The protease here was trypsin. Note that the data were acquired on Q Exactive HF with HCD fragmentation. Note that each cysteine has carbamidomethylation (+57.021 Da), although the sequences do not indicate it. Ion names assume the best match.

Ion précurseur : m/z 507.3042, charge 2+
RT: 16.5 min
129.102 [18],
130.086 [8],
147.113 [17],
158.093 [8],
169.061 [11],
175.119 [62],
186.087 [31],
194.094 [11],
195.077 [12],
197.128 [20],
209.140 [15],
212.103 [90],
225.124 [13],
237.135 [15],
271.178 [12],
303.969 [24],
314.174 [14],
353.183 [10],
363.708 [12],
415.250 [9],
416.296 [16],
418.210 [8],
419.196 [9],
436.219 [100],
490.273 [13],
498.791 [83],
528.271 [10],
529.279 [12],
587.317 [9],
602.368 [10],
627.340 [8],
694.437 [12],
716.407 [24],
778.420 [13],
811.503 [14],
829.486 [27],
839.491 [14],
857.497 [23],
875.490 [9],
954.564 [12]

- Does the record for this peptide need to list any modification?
  No reportable modification.

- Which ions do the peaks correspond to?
  175.12 [y1 +R], 694.44 [y6], 857.50 [y7 +Y], 528.27 [b4], 627.34 [b5 +V], 314.17 [b5^2], 363.71 [b6^2 +V], 839.49 [b7 +L], 158.09 [y1-NH3], 271.18 [y2-NH3], 811.50 [a7], 498.79 [parent-NH3^2]

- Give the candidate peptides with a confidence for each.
  RYAHVVLR
Assignment confidence: almost certain, 99%
Not ruled out: n/a

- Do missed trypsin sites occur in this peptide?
  1 skipped, after R1.

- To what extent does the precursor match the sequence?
  Expected m/z 507.3038; deviation +0.8 ppm.

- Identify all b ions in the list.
  b4, b5, b6 and b7.